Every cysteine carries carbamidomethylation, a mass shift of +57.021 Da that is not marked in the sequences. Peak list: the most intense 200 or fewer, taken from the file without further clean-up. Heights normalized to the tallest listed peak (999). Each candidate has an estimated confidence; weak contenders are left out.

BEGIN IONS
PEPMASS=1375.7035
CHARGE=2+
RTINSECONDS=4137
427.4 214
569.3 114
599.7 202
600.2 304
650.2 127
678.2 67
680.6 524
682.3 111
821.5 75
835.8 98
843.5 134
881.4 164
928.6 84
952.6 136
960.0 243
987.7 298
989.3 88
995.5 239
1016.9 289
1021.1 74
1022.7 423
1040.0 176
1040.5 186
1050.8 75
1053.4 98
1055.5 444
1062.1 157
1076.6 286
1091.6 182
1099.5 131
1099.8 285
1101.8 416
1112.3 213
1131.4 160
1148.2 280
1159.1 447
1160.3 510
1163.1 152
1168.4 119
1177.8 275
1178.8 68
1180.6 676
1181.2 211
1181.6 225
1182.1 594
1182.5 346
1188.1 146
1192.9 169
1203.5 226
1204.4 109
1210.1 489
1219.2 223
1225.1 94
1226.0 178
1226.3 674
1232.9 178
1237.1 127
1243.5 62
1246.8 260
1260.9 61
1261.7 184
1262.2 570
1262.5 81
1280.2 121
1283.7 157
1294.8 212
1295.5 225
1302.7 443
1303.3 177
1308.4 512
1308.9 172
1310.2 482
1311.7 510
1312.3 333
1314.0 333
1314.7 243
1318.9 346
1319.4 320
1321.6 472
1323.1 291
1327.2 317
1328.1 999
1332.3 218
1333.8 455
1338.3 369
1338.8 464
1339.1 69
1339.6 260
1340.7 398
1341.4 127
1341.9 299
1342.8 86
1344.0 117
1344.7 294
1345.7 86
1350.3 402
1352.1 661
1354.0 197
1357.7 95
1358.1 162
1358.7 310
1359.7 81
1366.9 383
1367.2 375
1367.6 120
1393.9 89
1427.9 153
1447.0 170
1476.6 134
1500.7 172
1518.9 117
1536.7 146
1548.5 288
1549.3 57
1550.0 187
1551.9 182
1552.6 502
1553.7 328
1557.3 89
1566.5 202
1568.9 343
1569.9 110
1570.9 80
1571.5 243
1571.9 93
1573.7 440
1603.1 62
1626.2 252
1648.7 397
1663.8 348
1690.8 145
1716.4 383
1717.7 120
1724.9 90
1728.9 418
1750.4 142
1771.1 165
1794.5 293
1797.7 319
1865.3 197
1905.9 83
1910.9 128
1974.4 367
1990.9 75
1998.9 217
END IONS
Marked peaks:
ion	m/z
y5	569.3
y10	1180.6
y14	1568.9
y15	1728.9
y22^2+	1246.8
b5	600.2
b9	1022.7
b10	1182.5
b11	1283.7
b12	1340.7
b15	1717.7
b17	1905.9
y8-H2O	928.6
b6-NH3	682.3
a8	881.4
a18	1990.9
precursor-H2O^2+	1366.9
y14 isotope	1569.9
Ranked matches:
1. EENARVPIICTGN[Deamidated]DFSTLYAPLIR, probability 0.45
2. EENARVPIICTGNDFSTLYAPLIR at M+1, probability 0.15
3. other, probability 0.40
Deamidation and a 13C precursor both add about 1 Da.

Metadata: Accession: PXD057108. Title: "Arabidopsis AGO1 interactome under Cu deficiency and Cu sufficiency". The sample comes from Arabidopsis thaliana. Experimental condition: strain: Col-0; material: seedlings; time: 12 days growth; extract: Strep-Tactin affinity purification of TST-AGO1 complexes. The peptides result from digestion with trypsin. Spectra were recorded on Orbitrap Fusion using CID fragmentation. MS2 resolution: low (0.5 m/z tolerance).